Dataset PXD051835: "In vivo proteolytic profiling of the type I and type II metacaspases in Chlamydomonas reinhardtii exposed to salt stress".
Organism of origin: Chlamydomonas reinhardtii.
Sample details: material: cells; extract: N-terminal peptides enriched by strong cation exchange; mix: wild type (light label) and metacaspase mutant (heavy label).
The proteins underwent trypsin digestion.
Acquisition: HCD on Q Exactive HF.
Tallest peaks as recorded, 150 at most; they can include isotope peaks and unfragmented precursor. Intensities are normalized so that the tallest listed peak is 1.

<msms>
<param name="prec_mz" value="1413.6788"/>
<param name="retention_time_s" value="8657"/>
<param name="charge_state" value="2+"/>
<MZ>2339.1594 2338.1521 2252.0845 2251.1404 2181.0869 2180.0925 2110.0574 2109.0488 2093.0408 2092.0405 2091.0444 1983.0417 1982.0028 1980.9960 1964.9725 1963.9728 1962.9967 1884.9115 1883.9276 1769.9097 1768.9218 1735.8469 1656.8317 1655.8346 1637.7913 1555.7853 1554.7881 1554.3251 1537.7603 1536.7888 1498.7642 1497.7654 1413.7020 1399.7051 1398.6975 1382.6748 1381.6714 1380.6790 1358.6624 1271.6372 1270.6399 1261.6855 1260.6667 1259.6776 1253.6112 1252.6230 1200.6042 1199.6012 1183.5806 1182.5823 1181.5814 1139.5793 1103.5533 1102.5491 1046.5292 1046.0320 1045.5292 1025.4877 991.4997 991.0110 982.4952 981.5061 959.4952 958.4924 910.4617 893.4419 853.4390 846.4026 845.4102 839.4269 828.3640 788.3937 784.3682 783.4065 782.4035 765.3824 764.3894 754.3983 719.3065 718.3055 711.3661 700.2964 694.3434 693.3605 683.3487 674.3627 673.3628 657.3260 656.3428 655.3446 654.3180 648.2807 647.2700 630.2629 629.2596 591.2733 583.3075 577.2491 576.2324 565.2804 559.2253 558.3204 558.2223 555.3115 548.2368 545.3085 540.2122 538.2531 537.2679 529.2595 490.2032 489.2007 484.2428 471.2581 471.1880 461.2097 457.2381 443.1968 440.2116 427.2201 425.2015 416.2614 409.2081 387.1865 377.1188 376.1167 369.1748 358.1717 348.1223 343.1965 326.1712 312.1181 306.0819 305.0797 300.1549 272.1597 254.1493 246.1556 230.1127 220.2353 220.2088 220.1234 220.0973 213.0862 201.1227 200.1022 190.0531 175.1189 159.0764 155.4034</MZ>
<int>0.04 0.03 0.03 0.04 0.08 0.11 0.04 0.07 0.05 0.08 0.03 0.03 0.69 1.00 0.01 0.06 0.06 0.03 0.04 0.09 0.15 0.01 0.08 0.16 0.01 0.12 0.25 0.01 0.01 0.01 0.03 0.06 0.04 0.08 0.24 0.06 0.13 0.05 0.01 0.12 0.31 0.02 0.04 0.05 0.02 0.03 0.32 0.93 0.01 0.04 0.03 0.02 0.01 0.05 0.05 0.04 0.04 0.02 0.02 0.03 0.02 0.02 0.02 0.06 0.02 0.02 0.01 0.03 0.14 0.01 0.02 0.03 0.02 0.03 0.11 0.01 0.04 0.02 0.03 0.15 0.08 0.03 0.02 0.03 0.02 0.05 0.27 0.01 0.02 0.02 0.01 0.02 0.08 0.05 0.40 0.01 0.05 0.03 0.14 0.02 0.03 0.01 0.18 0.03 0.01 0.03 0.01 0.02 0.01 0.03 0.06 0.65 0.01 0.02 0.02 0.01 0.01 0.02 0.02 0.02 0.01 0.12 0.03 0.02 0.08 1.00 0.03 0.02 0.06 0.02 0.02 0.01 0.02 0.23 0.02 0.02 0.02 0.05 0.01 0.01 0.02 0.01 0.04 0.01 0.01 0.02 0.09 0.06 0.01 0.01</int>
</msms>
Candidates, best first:
  [Acetyl]-M[Oxidation]DALSAAQPDLTGVQAPGSLGDQEGLAR (confidence 0.99)
Elemental formula: C117H192N34O45S
Precursor error: -2.5 ppm
Bond coverage: 25 of 27
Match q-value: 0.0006
Protein's organism: Chlamydomonas reinhardtii
Precursor neutral mass: 2825.343 Da
Residues whose order the peaks leave open: P9-D10, G25-L26
Annotated peaks:
| m/z | ion |
|---|---|
| 175.1189 | y1+ |
| 246.1556 | y2+ |
| 416.2614 | y4+ |
| 545.3085 | y5+ |
| 673.3628 | y6+ |
| 788.3937 | y7+ |
| 845.4102 | y8+ |
| 958.4924 | y9+ |
| 1045.5292 | y10+ |
| 1102.5491 | y11+ |
| 1199.6012 | y12+ |
| 1270.6399 | y13+ |
| 1398.6975 | y14+ |
| 1497.7654 | y15+ |
| 1554.7881 | y16+ |
| 1655.8346 | y17+ |
| 1768.9218 | y18+ |
| 1980.9960 | y20+ |
| 991.0110 | y20++ |
| 2109.0488 | y21+ |
| 2180.0925 | y22+ |
| 2251.1404 | y23+ |
| 2338.1521 | y24+ |
| 190.0531 | b1+ |
| 305.0797 | b2+ |
| 376.1167 | b3+ |
| 489.2007 | b4+ |
| 576.2324 | b5+ |
| 647.2700 | b6+ |
| 718.3055 | b7+ |
| 1181.5814 | y12-H2O+ |
| 1182.5823 | y12-NH3+ |
| 1252.6230 | y13-H2O+ |
| 1253.6112 | y13-NH3+ |
| 1380.6790 | y14-H2O+ |
| 1381.6714 | y14-NH3+ |
| 1536.7888 | y16-H2O+ |
| 1537.7603 | y16-NH3+ |
| 1962.9967 | y20-H2O+ |
| 982.4952 | y20-NH3++ |
| 2091.0444 | y21-H2O+ |
| 2092.0405 | y21-NH3+ |
| 312.1181 | b3-CH4SO+ |
| 425.2015 | b4-CH4SO+ |
| 471.1880 | b4-H2O+ |
| 558.2223 | b5-H2O+ |
| 629.2596 | b6-H2O+ |
| 700.2964 | b7-H2O+ |
| 348.1223 | a3+ |
| 461.2097 | a4+ |
| 548.2368 | a5+ |
| 159.0764 | internal SA |
| 200.1022 | internal AQ |
| 201.1227 | internal LS |
| 213.0862 | internal PD |
| 230.1127 | internal SAA |
| 254.1493 | internal ALS-H2O |
| 272.1597 | internal ALS |
| 300.1549 | internal DAL |
| 326.1712 | internal PDL |
| 343.1965 | internal ALSA |
| 358.1717 | internal SAAQ |
| 387.1865 | internal DALS |
| 427.2201 | internal PDLT |
| 484.2428 | internal PDLTG |
| 583.3075 | internal PDLTGV |
| 306.0819 | b2+ isotope |
| 377.1188 | b3+ isotope |
| 490.2032 | b4+ isotope |
| 559.2253 | b5-H2O+ isotope |
| 630.2629 | b6-H2O+ isotope |
| 674.3627 | y6+ isotope |
| 719.3065 | b7+ isotope |
| 959.4952 | y9+ isotope |
| 1046.5292 | y10+ isotope |
| 1103.5533 | y11+ isotope |
| 1183.5806 | y12-NH3+ isotope |
| 1200.6042 | y12+ isotope |
| 1271.6372 | y13+ isotope |
| 1382.6748 | y14-NH3+ isotope |
| 1399.7051 | y14+ isotope |
| 1498.7642 | y15+ isotope |
| 1555.7853 | y16+ isotope |
| 1656.8317 | y17+ isotope |
| 1982.0028 | y20+ isotope |
| 2093.0408 | y21-NH3+ isotope |
| 2110.0574 | y21+ isotope |
| 2181.0869 | y22+ isotope |
| 2339.1594 | y24+ isotope |